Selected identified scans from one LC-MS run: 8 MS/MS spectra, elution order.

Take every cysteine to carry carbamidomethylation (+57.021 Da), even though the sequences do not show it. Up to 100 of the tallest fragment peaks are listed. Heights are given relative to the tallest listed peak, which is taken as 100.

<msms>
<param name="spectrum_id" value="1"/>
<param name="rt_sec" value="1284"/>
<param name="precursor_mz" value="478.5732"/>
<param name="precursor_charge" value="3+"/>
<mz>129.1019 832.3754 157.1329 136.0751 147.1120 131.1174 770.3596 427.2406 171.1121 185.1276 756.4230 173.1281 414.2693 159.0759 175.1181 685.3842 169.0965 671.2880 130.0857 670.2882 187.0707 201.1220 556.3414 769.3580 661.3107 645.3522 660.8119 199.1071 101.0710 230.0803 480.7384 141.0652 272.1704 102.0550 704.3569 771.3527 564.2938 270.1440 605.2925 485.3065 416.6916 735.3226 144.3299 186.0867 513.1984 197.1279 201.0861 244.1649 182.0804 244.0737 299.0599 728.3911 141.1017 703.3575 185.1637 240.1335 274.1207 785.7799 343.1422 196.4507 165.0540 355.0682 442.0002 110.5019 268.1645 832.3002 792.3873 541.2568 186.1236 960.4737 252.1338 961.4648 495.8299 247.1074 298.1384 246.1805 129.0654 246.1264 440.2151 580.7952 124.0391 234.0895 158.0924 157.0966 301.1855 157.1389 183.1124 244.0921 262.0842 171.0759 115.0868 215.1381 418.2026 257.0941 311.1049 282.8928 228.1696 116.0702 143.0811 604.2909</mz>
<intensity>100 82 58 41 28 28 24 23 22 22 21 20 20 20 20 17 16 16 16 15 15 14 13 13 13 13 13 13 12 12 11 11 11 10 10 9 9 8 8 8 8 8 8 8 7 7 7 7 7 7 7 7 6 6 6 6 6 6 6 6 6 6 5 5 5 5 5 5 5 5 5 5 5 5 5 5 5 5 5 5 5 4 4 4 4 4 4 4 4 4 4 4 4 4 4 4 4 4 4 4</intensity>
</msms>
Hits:
1. LCTVKPSTENER - 90%
Precursor mass error: -0.2 ppm; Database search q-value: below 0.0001; Protein's organism: Sparus aurata
Assigned peaks:
102.0550	imm. E
158.0924	y1-NH3
175.1181	y1
246.1264	a2
274.1207	b2
416.6916	y7++
418.2026	y3
480.7384	y8++
580.7952	y10++
660.8119	y11++
661.3107	y11++ iso1
735.3226	y6
832.3754	y7
960.4737	y8

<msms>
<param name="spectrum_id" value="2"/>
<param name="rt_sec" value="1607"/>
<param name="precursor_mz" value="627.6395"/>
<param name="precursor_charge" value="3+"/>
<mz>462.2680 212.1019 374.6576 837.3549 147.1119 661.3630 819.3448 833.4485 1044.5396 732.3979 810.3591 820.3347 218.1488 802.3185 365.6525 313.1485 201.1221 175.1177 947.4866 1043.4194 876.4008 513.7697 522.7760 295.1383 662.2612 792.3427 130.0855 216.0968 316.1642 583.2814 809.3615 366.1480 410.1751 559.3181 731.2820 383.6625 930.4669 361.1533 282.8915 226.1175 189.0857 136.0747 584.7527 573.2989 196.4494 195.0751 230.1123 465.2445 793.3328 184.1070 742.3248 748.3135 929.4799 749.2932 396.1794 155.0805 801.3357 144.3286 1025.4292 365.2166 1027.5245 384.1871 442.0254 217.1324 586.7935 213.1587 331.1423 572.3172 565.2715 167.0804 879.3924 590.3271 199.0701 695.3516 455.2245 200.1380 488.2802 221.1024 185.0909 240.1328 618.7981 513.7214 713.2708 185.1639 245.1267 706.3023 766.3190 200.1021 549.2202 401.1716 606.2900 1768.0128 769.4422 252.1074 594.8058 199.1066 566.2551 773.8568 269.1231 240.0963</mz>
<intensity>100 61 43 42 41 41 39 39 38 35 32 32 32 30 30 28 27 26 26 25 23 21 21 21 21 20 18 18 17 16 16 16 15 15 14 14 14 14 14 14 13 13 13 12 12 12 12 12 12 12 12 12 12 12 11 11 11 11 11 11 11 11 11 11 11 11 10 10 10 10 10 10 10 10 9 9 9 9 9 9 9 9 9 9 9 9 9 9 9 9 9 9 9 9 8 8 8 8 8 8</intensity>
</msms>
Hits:
1. QANHNNSAPNTAAQPFAK - 99%
Precursor mass error: +2.2 ppm; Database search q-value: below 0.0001; Protein's organism: Sparus aurata
Assigned peaks:
130.0855	y1-NH3
147.1119	y1
184.1070	int(PN-CO)
200.1021	b2
200.1380	y2-H2O
201.1221	y2-NH3
212.1019	int(PN)
216.0968	int(NT)
217.1324	int(PF-CO)
218.1488	y2
226.1175	int(QP)
245.1267	int(PF)
252.1074	int(NH)
295.1383	int(PNT-H2O)
313.1485	int(PNT)
316.1642	int(PFA)
331.1423	b6-H2O++
365.2166	y3
366.1480	int(NHN)
374.6576	b7-H2O++
383.6625	b7++
384.1871	int(APNT)
410.1751	b8-H2O++
455.2245	int(PNTAA)
462.2680	y4
465.2445	y9-H2O++
513.7697	y10-H2O++
522.7760	y10++
573.2989	y5-NH3
583.2814	int(PNTAAQ)
590.3271	y5
661.3630	y6
662.2612	b6-NH3
732.3979	y7
748.3135	b7-H2O
749.2932	b7-NH3
766.3190	b7
809.3615	a8
819.3448	b8-H2O
820.3347	b8-NH3
833.4485	y8
837.3549	b8
929.4799	y9-H2O
930.4669	y9-NH3
947.4866	y9
1027.5245	y10-NH3
1044.5396	y10

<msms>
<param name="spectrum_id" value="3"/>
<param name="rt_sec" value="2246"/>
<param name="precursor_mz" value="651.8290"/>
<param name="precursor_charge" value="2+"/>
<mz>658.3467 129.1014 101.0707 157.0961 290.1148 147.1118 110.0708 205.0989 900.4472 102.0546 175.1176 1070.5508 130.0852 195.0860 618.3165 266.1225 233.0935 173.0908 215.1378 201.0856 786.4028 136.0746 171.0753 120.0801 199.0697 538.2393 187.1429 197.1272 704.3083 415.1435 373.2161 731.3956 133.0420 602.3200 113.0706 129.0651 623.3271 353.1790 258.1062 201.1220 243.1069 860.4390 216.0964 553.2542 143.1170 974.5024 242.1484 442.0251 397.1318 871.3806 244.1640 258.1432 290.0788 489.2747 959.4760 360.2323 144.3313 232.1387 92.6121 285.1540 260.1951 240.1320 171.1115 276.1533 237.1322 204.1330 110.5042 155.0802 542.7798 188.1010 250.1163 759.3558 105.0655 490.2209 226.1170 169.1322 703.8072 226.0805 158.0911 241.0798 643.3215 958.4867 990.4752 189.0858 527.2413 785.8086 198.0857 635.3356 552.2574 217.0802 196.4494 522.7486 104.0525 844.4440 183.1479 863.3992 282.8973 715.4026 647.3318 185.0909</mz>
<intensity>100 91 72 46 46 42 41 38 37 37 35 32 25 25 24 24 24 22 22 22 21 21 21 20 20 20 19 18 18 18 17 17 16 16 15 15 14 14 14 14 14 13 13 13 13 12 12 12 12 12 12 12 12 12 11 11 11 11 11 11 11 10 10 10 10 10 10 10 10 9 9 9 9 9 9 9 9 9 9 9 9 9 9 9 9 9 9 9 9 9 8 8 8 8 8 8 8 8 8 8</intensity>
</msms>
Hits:
1. TMGLNQPSTPTR - 99%
Precursor mass error: +2.8 ppm; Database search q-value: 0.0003; Protein's organism: Sparus aurata
Assigned peaks:
101.0707	imm. Q
104.0525	imm. M
158.0911	y1-NH3
175.1176	y1
205.0989	a2
233.0935	b2
285.1540	int(GLN)
290.1148	b3
373.2161	y3
658.3467	y6
786.4028	y7
900.4472	y8
1070.5508	y10

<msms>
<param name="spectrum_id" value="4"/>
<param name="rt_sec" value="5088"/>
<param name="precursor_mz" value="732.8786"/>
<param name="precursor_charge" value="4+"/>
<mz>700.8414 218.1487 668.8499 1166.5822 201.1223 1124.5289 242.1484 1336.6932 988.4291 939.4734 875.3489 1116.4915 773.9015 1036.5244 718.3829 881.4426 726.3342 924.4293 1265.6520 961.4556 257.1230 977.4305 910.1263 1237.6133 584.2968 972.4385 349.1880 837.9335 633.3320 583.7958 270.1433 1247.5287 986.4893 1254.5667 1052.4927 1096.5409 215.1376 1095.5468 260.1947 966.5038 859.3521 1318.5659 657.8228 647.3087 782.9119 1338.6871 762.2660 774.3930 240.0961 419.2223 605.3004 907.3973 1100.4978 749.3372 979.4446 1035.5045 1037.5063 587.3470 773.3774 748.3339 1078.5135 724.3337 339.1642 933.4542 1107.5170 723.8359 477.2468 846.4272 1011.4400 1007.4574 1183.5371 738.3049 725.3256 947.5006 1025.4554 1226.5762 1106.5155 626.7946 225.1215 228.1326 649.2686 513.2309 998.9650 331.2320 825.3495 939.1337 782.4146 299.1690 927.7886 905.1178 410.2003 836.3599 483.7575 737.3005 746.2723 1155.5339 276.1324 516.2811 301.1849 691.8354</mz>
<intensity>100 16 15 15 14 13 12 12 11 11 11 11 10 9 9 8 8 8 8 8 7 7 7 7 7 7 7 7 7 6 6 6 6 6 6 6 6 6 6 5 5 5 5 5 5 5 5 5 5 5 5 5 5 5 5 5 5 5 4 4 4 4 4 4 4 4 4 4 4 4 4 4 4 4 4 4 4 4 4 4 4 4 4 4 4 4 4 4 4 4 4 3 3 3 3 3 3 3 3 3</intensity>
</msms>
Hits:
1. LSSAQADHQSVLQQVAVAENHQQQALK - 99%
Precursor mass error: +0.1 ppm; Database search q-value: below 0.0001; Protein's organism: Sparus aurata
Assigned peaks:
201.1223	b2
242.1484	int(AVA)
260.1947	y2
270.1433	b3-H2O
299.1690	int(QVA)
331.2320	y3
483.7575	y8++
513.2309	b10++
583.7958	y10++
584.2968	y10++ iso1
587.3470	y5
633.3320	y11++
668.8499	y12++
718.3829	y13++
773.9015	y14-NH3++
782.4146	y14++
782.9119	y14++ iso1
837.9335	y15-NH3++
910.1263	y25+++
939.1337	y26+++
939.4734	y26+++ iso1
966.5038	y8
1007.4574	b10-H2O
1025.4554	b10
1078.5135	y9-NH3
1095.5468	y9
1096.5409	y9 iso1
1106.5155	b11-H2O
1107.5170	b11-H2O iso1
1124.5289	b11
1166.5822	y10
1237.6133	b12
1265.6520	y11
1336.6932	y12

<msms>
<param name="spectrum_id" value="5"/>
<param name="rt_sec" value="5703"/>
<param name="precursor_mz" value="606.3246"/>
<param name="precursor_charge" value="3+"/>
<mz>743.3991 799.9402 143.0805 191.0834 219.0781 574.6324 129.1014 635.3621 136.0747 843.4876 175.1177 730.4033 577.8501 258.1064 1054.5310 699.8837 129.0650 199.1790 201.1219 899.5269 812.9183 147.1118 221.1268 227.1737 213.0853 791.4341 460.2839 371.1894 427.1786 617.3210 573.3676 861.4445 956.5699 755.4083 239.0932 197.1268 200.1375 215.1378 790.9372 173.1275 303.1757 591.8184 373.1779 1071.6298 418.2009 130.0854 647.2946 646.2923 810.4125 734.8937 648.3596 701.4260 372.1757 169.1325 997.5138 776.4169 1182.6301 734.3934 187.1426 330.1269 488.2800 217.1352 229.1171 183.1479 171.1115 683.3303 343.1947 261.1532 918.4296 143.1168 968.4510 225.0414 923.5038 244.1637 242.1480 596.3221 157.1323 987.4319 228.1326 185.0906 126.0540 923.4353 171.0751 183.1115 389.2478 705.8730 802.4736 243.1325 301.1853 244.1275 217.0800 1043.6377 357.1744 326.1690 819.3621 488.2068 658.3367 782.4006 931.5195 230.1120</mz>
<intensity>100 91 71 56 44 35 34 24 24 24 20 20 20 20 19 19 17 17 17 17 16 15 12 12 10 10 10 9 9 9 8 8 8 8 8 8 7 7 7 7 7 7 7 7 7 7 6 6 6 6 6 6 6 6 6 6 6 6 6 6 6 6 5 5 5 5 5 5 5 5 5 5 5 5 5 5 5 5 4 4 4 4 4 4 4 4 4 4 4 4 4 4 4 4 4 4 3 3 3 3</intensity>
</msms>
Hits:
1. SMLSEDRVPTQLALTR - 99%
Precursor mass error: +0.4 ppm; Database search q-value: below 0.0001; Protein's organism: Sparus aurata
Assigned peaks:
169.1325	int(VP-CO)
173.1275	int(LS-CO)
175.1177	y1
183.1115	int(LS-H2O)
187.1426	int(LT-CO)
191.0834	a2
197.1268	int(VP)
201.1219	int(LS)
215.1378	int(LT)
217.0800	int(SE)
219.0781	b2
230.1120	int(TQ)
242.1480	int(QL)
343.1947	int(TQL)
389.2478	y3
460.2839	y4
488.2068	int(SEDR)
573.3676	y5
577.8501	y10++
635.3621	y11++
699.8837	y12++
701.4260	y6
734.3934	y13-H2O++
734.8937	y13-H2O++ iso1
743.3991	y13++
790.9372	y14-H2O++
791.4341	y14-NH3++
799.9402	y14++
802.4736	y7
812.9183	b15-H2O++
819.3621	b7
899.5269	y8
918.4296	b8

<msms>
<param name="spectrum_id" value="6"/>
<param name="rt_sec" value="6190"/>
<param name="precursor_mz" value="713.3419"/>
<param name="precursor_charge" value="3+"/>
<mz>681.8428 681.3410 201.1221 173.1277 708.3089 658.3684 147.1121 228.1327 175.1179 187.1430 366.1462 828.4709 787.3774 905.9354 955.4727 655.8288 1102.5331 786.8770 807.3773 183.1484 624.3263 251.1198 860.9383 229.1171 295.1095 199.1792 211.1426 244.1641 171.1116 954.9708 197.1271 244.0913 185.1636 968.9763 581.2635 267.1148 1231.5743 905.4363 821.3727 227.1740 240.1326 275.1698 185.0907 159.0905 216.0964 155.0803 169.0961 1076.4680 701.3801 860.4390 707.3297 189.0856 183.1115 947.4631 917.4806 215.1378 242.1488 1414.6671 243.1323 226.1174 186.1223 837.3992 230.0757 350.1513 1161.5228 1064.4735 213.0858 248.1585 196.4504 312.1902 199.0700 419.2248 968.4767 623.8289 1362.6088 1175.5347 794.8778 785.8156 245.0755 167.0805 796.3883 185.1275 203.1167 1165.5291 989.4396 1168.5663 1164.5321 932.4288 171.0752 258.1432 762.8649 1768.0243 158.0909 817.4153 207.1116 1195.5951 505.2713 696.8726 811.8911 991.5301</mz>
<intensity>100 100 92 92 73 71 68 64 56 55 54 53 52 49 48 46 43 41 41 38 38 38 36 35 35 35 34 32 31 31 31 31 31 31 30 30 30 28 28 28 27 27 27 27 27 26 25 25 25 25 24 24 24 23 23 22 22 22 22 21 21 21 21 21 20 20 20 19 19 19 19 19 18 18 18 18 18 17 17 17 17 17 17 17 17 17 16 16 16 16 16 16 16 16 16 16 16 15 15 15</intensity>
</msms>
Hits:
1. M[+15.9949]FAVTPLMEPVERDEETK - 90%
Precursor mass error: -1.5 ppm; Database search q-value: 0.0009
Assigned peaks:
147.1121	y1
248.1585	y2
267.1148	a2
295.1095	b2
366.1462	b3
707.3297	p-H2O+++
786.8770	y13++
787.3774	y13++ iso1
837.3992	y14++
1102.5331	y9
1231.5743	y10
1362.6088	y11

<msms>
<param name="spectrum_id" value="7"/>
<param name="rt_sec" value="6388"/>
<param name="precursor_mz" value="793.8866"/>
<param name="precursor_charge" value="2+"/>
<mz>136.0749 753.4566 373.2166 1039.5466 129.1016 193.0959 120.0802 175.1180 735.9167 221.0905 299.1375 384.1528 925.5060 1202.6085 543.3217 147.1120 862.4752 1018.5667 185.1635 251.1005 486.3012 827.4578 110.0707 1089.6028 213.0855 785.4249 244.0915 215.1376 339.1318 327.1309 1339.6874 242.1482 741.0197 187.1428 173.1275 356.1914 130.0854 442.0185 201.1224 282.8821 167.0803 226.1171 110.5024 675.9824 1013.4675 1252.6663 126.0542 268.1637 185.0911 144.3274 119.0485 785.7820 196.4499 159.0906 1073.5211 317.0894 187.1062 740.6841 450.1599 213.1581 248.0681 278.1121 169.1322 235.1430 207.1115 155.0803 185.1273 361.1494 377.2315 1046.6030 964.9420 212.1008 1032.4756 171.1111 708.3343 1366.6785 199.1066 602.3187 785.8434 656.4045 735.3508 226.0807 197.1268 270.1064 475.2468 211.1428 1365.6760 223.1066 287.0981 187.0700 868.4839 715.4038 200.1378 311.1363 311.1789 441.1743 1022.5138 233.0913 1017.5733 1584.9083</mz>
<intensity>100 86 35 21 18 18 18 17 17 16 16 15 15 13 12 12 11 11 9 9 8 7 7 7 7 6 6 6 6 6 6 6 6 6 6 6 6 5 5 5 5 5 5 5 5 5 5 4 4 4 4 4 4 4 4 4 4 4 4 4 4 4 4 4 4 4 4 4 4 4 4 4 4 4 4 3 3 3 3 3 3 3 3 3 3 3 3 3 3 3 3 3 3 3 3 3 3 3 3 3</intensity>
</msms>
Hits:
1. SCSYAGVFLVEGAAR - 90%
Precursor mass error: +1.7 ppm; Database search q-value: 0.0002; Protein's organism: Sparus aurata
Assigned peaks:
120.0802	imm. F
136.0749	imm. Y
175.1180	y1
248.0681	b2
317.0894	b3-H2O
602.3187	y6
715.4038	y7
862.4752	y8
1018.5667	y10
1089.6028	y11
1252.6663	y12
1339.6874	y13
Probably co-isolated: GYYYNGDPLGLPTR (2+), giving b2 221.0905, y3 373.2166, b3 384.1528, y4 486.3012, y5 543.3217, y6 656.4045, y7 753.4566, y8 868.4839, y9 925.5060, y10 1039.5466, y11 1202.6085, y12 1365.6760

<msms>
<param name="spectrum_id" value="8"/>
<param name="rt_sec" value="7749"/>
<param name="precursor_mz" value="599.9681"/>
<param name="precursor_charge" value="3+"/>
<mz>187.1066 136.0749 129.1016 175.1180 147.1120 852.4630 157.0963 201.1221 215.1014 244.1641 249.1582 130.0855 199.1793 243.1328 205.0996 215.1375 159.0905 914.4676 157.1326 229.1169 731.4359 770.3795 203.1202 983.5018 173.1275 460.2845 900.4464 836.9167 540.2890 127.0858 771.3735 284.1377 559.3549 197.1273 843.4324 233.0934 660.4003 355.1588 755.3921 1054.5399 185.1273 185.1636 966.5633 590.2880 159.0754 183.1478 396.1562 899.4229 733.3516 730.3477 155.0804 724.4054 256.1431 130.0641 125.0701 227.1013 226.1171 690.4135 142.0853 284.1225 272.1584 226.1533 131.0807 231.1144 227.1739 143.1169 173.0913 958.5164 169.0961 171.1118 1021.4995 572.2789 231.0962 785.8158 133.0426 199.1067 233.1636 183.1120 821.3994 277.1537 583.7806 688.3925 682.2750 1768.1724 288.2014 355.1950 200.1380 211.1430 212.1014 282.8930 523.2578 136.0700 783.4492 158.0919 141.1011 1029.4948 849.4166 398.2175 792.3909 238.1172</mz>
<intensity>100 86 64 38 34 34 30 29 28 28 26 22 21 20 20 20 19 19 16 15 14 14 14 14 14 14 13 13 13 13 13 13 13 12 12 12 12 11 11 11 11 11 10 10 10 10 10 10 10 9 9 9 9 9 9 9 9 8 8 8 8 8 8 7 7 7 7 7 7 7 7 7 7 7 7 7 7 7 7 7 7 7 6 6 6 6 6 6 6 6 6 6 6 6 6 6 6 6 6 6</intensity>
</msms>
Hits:
1. DVSAIEEAMGAALQQHK - 90%
Precursor mass error: +5.4 ppm; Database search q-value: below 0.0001; Protein's organism: Sparus aurata
Assigned peaks:
129.1016	y1-H2O
130.0855	y1-NH3
147.1120	y1
187.1066	a2
215.1014	b2
272.1584	int(SAI)
284.1225	b3-H2O
355.1588	b4-H2O
523.2578	y4-NH3
540.2890	y4
583.7806	y11-NH3++
724.4054	y6
792.3909	y15++
852.4630	y8
983.5018	y9
1054.5399	y10

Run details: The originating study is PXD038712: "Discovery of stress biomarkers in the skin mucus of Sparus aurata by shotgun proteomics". Organism(s): Sparus aurata. Conditions of this sample: material: skin mucus; treatment: hypoxia. The protein sample was treated with trypsin for digestion. MS instrument: Q Exactive.